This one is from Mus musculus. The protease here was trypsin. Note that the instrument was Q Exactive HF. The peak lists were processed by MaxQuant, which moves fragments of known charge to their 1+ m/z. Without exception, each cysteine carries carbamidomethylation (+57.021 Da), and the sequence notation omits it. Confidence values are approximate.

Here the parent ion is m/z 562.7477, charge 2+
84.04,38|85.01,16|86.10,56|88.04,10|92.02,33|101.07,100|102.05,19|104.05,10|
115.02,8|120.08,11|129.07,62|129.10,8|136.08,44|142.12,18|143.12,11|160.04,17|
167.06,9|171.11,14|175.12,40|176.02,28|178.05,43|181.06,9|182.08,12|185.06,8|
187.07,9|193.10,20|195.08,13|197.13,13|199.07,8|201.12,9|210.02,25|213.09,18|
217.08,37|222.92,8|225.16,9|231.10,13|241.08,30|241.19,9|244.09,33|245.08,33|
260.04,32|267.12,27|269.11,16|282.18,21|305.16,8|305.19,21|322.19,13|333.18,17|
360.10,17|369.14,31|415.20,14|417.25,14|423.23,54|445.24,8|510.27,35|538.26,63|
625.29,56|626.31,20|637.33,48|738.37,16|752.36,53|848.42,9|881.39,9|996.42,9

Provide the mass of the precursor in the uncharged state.
The neutral mass is 1123.481 Da, from (m/z − 1.00728) × 2.

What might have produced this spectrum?
GADEDVDTFR
Estimated confidence: 0.99

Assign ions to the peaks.
84.04 (imm. E-H2O), 88.04 (imm. D), 101.07 (a2+), 102.05 (imm. E), 120.08 (imm. F), 129.07 (b2+), 175.12 (y1+), 244.09 (b3+), 305.16 (y2-NH3+), 322.19 (y2+), 360.10 (int(DED)), 423.23 (y3+), 538.26 (y4+), 637.33 (y5+), 752.36 (y6+), 881.39 (y7+), 996.42 (y8+)

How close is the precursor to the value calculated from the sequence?
theoretical_mz=562.7464; error=+2.4 ppm.